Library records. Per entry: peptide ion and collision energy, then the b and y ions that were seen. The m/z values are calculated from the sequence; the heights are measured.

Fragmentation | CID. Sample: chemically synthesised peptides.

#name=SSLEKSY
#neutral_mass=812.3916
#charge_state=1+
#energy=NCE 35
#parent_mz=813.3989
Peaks
269.113/1% "y2"
288.155/5% "b3"
397.208/20% "y3"
417.198/60% "b4"
526.251/10% "y4"
545.293/36% "b5"
632.325/100% "b6"
639.335/7% "y5"
726.367/1% "y6"
END

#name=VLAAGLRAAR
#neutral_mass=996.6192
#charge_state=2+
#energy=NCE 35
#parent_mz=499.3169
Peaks
175.119/71% "y1"
213.160/68% "b2"
246.156/14% "y2"
284.197/48% "b3"
293.693/4% "y5(2+)"
317.193/32% "y3"
322.204/12% "y6(2+)"
341.224/7% "b7(2+)"
355.234/12% "b4"
357.722/25% "y7(2+)"
376.742/14% "b8(2+)"
393.241/79% "y8(2+)"
412.255/18% "b5"
449.783/71% "y9(2+)"
473.294/29% "y4"
525.340/14% "b6"
586.378/11% "y5"
643.400/25% "y6"
681.441/21% "b7"
714.437/20% "y7"
752.478/18% "b8"
785.474/36% "y8"
823.515/100% "b9"
898.558/2% "y9"
END

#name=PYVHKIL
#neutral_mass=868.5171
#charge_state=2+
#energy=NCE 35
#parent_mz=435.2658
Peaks
132.102/2% "y1"
245.186/7% "y2"
261.123/29% "b2"
305.208/1% "y5(2+)"
313.176/17% "b5(2+)"
360.192/16% "b3"
369.719/100% "b6(2+)"
373.281/8% "y3"
386.739/8% "y6(2+)"
497.251/9% "b4"
510.340/15% "y4"
609.408/47% "y5"
625.346/13% "b5"
738.430/6% "b6"
772.472/9% "y6"
END